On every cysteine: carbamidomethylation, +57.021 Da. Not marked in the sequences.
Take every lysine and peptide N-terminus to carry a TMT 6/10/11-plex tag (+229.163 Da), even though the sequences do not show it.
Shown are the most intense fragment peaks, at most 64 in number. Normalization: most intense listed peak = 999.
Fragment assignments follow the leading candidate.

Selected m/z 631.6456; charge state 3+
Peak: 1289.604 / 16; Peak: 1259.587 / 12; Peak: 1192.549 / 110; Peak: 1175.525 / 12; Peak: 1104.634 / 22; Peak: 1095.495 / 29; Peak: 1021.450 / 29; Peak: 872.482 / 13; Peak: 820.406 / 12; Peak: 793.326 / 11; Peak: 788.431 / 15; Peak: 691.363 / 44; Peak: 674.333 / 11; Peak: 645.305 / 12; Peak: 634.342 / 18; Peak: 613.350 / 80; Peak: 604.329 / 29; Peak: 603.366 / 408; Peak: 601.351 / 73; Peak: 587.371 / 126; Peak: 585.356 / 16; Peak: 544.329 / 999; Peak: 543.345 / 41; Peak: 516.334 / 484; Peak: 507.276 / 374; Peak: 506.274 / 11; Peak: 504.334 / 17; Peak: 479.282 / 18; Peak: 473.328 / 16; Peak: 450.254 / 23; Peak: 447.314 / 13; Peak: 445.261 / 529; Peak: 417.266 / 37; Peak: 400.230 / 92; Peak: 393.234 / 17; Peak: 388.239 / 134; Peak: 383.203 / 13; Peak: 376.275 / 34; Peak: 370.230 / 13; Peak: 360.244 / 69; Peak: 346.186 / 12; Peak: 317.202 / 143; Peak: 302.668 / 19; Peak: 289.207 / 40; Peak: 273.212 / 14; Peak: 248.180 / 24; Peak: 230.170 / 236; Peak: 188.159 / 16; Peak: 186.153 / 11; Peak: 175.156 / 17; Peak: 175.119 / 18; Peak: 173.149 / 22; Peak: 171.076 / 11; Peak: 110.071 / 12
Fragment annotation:
y1 +R 175.119
y3 +PQ 400.230
y5 +PH 634.342
y6 +G 691.363
y6²⁺ 346.186
y7 +E 820.406
y9 +GW[+31.9898] 1095.495
y10 +P 1192.549
y11 +P 1289.604
y11²⁺ 645.305
b1 +Y 393.234
b2 +G 450.254
b3 +G 507.276
b4 +P 604.329
b10 1259.587
y3-NH3 383.203
y6-NH3 674.333
y8-NH3 1021.450
y10-NH3 1175.525
a3 479.282
immonium H 110.071
cleaved tag 230.170
Proposed peptides:
* YGGPPPGW[+31.9898]EGPHPQR - probable, 90%
Modified residues: dioxidation on W8
Theoretical neutral mass: 1891.9168 Da
Cleavages seen: 11 of 14
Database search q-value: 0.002

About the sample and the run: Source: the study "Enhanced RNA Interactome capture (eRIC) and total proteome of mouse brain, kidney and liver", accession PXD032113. This one is from Mus musculus. Experimental condition: strain: C57BL/6J; genotype: wild type. For digestion, trypsin was used. Source instrument: Orbitrap Fusion Lumos.